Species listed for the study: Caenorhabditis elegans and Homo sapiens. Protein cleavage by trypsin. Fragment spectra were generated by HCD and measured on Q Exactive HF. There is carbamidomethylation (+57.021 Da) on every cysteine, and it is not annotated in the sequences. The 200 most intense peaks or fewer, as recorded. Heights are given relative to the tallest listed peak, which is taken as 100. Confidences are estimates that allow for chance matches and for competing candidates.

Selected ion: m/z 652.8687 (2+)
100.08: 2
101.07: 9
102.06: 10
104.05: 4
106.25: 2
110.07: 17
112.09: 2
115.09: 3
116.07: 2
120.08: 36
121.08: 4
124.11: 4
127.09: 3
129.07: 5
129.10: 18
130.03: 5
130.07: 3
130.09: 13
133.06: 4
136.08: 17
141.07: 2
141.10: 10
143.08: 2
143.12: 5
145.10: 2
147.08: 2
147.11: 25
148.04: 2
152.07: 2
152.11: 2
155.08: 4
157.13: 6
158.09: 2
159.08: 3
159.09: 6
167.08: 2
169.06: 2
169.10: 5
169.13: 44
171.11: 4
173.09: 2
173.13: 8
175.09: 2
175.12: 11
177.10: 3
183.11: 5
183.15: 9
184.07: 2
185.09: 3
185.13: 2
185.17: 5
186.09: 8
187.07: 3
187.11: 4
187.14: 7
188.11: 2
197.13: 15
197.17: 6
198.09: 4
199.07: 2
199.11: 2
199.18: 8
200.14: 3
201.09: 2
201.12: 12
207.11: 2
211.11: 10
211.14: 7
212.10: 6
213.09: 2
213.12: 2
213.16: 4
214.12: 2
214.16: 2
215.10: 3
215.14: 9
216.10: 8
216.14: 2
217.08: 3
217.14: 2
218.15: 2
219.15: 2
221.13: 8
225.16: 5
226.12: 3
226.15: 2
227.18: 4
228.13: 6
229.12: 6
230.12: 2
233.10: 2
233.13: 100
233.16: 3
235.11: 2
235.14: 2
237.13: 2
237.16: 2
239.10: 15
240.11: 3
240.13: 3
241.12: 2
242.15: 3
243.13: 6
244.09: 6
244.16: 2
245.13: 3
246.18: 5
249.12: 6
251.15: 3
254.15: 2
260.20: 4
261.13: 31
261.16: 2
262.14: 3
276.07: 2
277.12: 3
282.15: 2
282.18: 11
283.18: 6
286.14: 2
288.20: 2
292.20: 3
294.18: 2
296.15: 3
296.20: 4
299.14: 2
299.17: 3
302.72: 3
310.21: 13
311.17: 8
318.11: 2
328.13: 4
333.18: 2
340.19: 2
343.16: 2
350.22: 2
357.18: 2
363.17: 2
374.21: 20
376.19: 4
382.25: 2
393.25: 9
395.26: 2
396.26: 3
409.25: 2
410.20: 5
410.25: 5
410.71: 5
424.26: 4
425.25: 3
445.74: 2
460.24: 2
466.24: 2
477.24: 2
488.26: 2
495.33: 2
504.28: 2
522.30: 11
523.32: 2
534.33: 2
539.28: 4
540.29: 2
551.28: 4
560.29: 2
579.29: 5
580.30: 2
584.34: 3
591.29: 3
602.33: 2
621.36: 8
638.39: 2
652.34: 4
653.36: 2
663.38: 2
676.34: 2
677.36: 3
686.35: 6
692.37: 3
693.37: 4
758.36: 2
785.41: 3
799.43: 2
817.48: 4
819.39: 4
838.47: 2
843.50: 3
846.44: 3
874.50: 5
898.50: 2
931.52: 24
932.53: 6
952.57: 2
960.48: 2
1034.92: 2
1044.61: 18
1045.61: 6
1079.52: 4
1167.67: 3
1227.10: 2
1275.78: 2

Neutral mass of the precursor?
Computed: 1303.723 Da. Method: (m/z − 1.00728) × 2.

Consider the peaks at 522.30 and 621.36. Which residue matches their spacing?
The spacing comes out at 99.06. That corresponds to valine (V), residue mass 99.07.

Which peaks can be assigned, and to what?
Imm-E at 102.06; Imm-M at 104.05; Imm-F at 120.08; Imm-F+i at 121.08; y1-H2O at 129.10; y1-NH3 at 130.09; y1 at 147.11; b2-CH4SO at 197.13; internal GGP at 212.10; internal LGG at 228.13; a2 at 233.13; y2 at 246.18; internal GPV at 254.15; b2 at 261.13; internal PVV at 296.20; b3-CH4SO at 310.21; internal GGPV at 311.17; b3 at 374.21; internal VEF at 376.19; y3 at 393.25; y7(2+) at 409.25; b5-CH4SO at 424.26; b5 at 488.26; y4-H2O at 504.28; y4 at 522.30; y5 at 621.36; y7 at 817.48; y8 at 874.50; y9 at 931.52; y9+i at 932.53; y10 at 1044.61; y10+i at 1045.61

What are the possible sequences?
- M[+15.9949]ILGGPVVEFVK, 0.99

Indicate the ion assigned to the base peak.
The peak at m/z 233.13 comes from a2, that is, the first 2 residues (MI), charge 1+, minus CO.